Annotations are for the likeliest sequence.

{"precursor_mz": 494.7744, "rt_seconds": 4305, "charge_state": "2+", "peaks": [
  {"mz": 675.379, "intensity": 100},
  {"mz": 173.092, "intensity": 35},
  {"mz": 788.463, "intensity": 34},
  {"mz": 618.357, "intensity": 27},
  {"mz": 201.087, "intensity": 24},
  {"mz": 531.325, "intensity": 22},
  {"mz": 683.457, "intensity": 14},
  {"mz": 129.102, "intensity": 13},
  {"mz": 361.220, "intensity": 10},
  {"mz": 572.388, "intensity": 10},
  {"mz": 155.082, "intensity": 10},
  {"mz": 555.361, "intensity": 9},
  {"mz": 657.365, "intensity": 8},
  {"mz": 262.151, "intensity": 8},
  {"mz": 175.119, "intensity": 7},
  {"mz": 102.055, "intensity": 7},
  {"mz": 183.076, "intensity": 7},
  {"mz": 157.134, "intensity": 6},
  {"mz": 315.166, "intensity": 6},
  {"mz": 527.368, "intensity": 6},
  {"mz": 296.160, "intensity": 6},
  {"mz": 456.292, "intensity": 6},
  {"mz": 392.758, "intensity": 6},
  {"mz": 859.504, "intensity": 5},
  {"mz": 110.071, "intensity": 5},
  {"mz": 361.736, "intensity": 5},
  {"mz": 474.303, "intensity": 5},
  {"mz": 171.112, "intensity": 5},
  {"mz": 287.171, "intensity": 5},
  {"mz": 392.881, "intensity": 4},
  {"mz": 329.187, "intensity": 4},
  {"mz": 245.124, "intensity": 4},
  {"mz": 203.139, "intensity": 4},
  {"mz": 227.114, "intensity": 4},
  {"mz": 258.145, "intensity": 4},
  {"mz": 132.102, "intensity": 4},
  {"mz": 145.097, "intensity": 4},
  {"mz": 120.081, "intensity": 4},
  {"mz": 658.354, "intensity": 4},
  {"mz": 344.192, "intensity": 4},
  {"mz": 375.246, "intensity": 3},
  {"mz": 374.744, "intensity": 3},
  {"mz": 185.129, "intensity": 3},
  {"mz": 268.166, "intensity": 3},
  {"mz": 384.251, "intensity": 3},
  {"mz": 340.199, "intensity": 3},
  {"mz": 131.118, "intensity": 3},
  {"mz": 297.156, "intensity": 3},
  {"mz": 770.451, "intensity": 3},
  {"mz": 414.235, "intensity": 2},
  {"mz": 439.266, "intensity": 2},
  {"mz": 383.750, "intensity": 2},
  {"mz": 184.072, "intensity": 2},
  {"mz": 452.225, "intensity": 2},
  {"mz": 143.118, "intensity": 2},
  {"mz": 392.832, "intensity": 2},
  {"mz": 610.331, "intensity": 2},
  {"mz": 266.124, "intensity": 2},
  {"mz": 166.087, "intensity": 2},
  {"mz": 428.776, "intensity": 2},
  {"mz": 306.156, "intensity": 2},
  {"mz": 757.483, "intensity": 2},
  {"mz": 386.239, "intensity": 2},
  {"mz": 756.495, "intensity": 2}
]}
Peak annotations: y7 = 675.38, a2 = 173.09, y8 = 788.46, y6 = 618.36, b2 = 201.09, y5 = 531.33, y3 = 361.22, y7-H2O = 657.37, y2 = 262.15, y1 = 175.12, a1 = 102.06, b2-H2O = 183.08, internal AL-CO = 157.13, internal LGSG = 315.17, b3-H2O = 296.16, y4-H2O = 456.29, y9 = 859.50, y4 = 474.30, internal LG = 171.11, y7-H2O++ = 329.19, y2-NH3 = 245.12, internal LGS = 258.15, y7-NH3 = 658.35, y3-NH3 = 344.19, internal AL = 185.13, y8-H2O = 770.45, internal LG-CO = 143.12
Interpretation: EALGSGLVSR, probability 99%
Modifications: none
Formula: C41H73N13O15
Calculated monoisotopic mass: 987.5349 Da
Mass error: -0.7 ppm
Matched intensity: 69%
Bonds covered: 9 of 9
Neutral mass: 987.534 Da

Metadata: Organism: Homo sapiens. No protease step here; the peptides were measured undigested. The fragmentation method was HCD.